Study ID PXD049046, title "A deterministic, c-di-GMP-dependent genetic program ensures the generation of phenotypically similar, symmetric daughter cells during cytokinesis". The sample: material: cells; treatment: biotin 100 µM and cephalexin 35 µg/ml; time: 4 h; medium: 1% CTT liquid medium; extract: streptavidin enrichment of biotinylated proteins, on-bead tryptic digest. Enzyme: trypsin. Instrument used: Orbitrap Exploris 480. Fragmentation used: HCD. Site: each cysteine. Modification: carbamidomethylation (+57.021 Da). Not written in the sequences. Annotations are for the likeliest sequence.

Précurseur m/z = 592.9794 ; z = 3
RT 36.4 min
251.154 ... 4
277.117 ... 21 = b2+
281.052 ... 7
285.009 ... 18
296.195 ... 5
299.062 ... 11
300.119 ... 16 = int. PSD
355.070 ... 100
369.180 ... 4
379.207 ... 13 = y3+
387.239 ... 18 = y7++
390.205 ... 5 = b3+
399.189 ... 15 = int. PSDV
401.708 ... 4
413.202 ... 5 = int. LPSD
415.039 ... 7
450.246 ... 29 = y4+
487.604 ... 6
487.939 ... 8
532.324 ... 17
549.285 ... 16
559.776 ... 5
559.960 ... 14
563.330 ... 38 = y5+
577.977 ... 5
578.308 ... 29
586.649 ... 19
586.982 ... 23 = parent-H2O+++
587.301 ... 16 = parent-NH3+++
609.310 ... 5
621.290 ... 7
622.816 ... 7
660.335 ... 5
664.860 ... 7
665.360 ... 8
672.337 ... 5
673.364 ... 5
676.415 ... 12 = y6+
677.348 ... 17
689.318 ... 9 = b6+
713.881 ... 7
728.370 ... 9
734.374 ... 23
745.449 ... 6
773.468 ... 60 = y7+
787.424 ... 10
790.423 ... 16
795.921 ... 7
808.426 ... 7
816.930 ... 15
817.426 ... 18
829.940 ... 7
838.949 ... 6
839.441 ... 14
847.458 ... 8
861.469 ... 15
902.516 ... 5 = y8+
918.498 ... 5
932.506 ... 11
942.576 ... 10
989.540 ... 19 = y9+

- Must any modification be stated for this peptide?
  No.

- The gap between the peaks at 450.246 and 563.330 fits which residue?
  The gap equals 113.084 and corresponds to leucine or isoleucine (L/I), which has a residue mass of 113.084.

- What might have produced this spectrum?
  FELPSDVSEPLLAFGR
Match confidence: 0.99
Also possible: none
Probable second peptide in the scan: KYEAEILAALQSDLSK (3+), giving y5+ 549.285, b5+ 621.290, y6+ 677.348, b6+ 734.374, b7+ 847.458, y8+ 861.469, b8+ 918.498, y9+ 932.506